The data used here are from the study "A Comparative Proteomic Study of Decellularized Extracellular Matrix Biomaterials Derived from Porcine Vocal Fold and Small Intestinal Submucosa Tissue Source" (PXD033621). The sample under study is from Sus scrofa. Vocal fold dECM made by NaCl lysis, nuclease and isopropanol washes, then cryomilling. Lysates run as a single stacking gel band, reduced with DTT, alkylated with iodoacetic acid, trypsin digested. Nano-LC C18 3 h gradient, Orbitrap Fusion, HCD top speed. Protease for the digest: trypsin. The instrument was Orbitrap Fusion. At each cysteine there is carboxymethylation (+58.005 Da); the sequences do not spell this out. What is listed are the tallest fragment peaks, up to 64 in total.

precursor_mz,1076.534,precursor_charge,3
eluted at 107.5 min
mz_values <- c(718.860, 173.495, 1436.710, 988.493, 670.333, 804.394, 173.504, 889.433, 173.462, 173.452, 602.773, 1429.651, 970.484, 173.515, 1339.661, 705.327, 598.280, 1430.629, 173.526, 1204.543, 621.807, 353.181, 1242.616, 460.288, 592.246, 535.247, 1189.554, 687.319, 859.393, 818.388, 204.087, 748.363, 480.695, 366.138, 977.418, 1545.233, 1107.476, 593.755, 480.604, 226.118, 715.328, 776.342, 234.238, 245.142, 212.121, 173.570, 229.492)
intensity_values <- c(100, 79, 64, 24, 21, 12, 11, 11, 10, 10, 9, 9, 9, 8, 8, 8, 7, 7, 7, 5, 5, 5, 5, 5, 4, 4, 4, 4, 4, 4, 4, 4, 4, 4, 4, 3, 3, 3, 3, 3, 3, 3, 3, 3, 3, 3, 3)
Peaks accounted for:
460.288: y4
1242.616: y11
621.807: y11²⁺
1339.661: y12 +P
670.333: y12²⁺
1436.710: y13 +P
718.860: y13²⁺
818.388: b9
889.433: b10 +A
988.493: b11 +V
970.484: b11-H2O
592.246: int(PSVCF)
705.327: int(PSVCFL)
Sequence: VLSSSGSEAAVPSVCFLVPPPNQEAQDAITR (prob. 60%)
Observed mass: 3226.580 Da